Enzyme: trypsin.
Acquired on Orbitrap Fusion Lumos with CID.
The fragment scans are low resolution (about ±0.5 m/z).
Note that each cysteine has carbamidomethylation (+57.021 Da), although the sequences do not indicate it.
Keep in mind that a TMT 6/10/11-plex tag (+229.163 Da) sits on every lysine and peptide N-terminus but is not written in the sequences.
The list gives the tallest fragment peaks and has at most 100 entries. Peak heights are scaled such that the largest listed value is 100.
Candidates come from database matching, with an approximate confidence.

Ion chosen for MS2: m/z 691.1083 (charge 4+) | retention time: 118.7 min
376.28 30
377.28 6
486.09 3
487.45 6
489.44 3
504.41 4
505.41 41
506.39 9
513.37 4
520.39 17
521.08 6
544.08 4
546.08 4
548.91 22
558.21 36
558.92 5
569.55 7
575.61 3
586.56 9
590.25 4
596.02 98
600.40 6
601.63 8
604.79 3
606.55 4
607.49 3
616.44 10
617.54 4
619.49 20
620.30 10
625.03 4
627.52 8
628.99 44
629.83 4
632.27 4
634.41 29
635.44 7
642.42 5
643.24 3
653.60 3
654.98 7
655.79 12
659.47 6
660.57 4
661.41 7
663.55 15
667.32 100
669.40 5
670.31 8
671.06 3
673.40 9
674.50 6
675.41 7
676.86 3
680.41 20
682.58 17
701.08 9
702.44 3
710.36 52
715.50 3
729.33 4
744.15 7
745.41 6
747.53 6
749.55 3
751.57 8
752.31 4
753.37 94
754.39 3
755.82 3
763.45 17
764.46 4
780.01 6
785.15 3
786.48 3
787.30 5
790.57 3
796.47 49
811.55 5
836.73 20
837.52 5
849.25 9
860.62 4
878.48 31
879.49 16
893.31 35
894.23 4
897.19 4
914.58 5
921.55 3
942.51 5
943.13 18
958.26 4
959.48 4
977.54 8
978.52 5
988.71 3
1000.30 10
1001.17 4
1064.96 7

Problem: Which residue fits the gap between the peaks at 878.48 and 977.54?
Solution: The interval measures 99.06 and matches valine (V), residue mass 99.07.

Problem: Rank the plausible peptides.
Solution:
- SLGEVAYHDYHGILVDEEEK 99%

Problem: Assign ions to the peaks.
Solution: 376.28 (y1), 377.28 (y1 isotope), 505.41 (y2), 506.39 (y2 isotope), 558.21 (b13^3+), 596.02 (b14^3+), 601.63 (b9^2+), 616.44 (b4), 617.54 (b4 isotope), 628.99 (b15^3+), 634.41 (y3), 635.44 (y3 isotope), 667.32 (b16^3+), 715.50 (b5), 745.41 (y4-H2O), 751.57 (b11^2+), 763.45 (y4), 764.46 (y4 isotope), 786.48 (b6), 796.47 (b19^3+), 836.73 (b13^2+), 878.48 (y5), 879.49 (y5 isotope), 893.31 (b14^2+), 959.48 (y6-H2O), 977.54 (y6), 978.52 (y6 isotope), 1000.30 (b16^2+)